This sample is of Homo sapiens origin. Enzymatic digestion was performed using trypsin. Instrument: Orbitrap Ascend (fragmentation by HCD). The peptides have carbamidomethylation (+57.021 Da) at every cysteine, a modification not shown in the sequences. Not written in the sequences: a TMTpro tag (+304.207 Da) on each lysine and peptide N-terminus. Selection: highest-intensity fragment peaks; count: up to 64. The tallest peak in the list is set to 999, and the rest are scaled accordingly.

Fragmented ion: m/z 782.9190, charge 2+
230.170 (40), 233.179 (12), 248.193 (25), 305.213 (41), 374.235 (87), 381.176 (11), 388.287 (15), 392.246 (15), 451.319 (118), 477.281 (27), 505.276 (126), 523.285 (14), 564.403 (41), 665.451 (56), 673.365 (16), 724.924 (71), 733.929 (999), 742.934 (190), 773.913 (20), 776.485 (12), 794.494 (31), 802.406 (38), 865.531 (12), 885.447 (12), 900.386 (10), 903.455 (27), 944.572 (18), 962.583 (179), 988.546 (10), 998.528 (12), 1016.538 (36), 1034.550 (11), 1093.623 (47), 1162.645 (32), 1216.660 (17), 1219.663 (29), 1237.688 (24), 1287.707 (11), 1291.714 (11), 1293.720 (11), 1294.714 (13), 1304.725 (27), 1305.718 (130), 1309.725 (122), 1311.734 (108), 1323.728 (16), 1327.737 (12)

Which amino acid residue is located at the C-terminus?
K = lysine.

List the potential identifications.
S[+79.9663]MPAETIK
Confidence: 0.99

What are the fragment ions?
- 451.319: y1
- 564.403: y2
- 665.451: y3
- 794.494: y4
- 865.531: y5
- 962.583: y6
- 1093.623: y7
- 900.386: b5
- 776.485: y4-H2O
- 944.572: y6-H2O
- 505.276: b2-H3PO4
- 673.365: b4-H3PO4
- 802.406: b5-H3PO4
- 903.455: b6-H3PO4
- 1016.538: b7-H3PO4
- 733.929: p-H3PO4^2+
- 773.913: p-H2O^2+
- 305.213: intact tag

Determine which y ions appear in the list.
y1, y2, y3, y4, y5, y6 and y7.